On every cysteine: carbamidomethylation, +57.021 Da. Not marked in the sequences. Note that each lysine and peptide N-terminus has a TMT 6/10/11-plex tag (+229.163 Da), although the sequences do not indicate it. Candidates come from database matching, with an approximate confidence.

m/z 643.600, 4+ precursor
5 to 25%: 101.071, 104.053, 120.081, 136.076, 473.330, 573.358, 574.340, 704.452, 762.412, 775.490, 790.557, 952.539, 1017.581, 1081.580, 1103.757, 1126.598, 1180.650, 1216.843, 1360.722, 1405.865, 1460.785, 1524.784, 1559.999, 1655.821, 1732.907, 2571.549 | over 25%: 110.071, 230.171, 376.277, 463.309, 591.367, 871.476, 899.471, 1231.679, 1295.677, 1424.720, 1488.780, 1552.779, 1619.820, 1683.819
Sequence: MSM[+15.9949]KEVDEQMLAIQSK
Certainty: high, 85%
Alternative assignments: M[+15.9949]SMKEVDEQMLAIQSK [very low, 15%]
The site of the modification is ambiguous.
Mods: oxidation on M3
Calculated monoisotopic mass: 2570.3727 Da
Matched intensity: 75%
Neutral mass: 2570.371 Da
Fragment matches (first sequence): 376.277: y(1) | 463.309: y(2) | 591.367: y(3) | 704.452: y(4) | 775.490: y(5) | 574.340: y(8) 2+ | 952.539: b(4) | 1081.580: b(5) | 1180.650: b(6) | 1295.677: b(7) | 1424.720: b(8) | 1552.779: b(9) | 1683.819: b(10) | 573.358: y(3)-H2O | 1017.581: b(5)-CH4SO | 1231.679: b(7)-CH4SO | 1360.722: b(8)-CH4SO | 1488.780: b(9)-CH4SO | 1619.820: b(10)-CH4SO | 1732.907: b(11)-CH4SO | 1524.784: a(9) | 1655.821: a(10) | 101.071: imm Q | 104.053: imm M | 230.171: whole tag

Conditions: In terms of species, the sample is from Homo sapiens. Conditions of this sample: strain: iPSC line with NKX2-1 GFP and SFTPC tdTomato reporters; material: iPSC-derived alveolar epithelial type 2 cells; genotype: doxycycline-inducible KRAS G12D in AAVS1; extract: whole proteome; tmt mix: doxycycline vs vehicle. The digestion used trypsin. Data were collected on Q Exactive HF-X. Fragment m/z values are singly charged equivalents where a charge could be assigned, and as recorded otherwise.